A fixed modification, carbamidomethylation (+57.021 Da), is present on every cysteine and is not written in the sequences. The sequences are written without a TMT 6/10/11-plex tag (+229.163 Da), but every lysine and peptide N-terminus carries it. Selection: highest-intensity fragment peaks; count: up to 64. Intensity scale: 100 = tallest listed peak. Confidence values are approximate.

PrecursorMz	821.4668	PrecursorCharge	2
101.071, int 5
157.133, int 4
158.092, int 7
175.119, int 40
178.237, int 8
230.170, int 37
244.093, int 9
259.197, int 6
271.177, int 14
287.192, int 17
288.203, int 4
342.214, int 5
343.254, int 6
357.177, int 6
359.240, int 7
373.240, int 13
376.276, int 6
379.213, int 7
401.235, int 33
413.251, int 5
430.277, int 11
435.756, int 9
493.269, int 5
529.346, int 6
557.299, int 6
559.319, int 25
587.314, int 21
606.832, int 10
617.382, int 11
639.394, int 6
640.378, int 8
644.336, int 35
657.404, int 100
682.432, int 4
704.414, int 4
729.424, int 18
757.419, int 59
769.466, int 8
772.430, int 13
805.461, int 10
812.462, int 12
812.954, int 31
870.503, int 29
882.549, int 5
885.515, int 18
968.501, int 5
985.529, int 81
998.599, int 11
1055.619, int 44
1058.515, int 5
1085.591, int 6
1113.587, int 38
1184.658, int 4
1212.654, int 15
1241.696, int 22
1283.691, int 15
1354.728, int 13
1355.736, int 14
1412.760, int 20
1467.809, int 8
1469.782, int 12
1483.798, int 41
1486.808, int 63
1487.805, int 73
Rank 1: GNWGLLDQVAALR
P(correct): 99%
Molecular formula: C71[13C]4H121N20[15N]O20 | Calculated mass: 1640.9201 Da | Precursor mass error: -0.7 ppm | Order not fixed by the main ion series: none
Ions assigned: [(101.07, "immonium Q"), (158.09, "y1-NH3"), (175.12, "y1"), (230.17, "tag ion"), (244.09, "internal-DQ"), (259.20, "a1"), (271.18, "y2-NH3"), (287.19, "b1"), (288.20, "y2"), (342.21, "y3-NH3"), (357.18, "internal-LDQ"), (359.24, "y3"), (373.24, "a2"), (401.24, "b2"), (413.25, "y4-NH3"), (430.28, "y4"), (529.35, "y5"), (559.32, "a3"), (587.31, "b3"), (640.38, "y6-NH3"), (644.34, "b4"), (657.40, "y6"), (729.42, "a5"), (757.42, "b5"), (772.43, "y7"), (812.46, "precursor-H2O++"), (812.95, "precursor-NH3++"), (870.50, "b6"), (885.52, "y8"), (968.50, "b7-NH3"), (985.53, "b7"), (998.60, "y9"), (1055.62, "y10"), (1085.59, "a8"), (1113.59, "b8"), (1184.66, "a9"), (1212.65, "b9"), (1241.70, "y11"), (1283.69, "b10"), (1354.73, "b11"), (1355.74, "y12"), (1467.81, "b12")]

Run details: Species sampled: Felis catus. Conditions of this sample: material: kidney medulla. The protease here was trypsin. Mass spectrometer used: Orbitrap Fusion Lumos.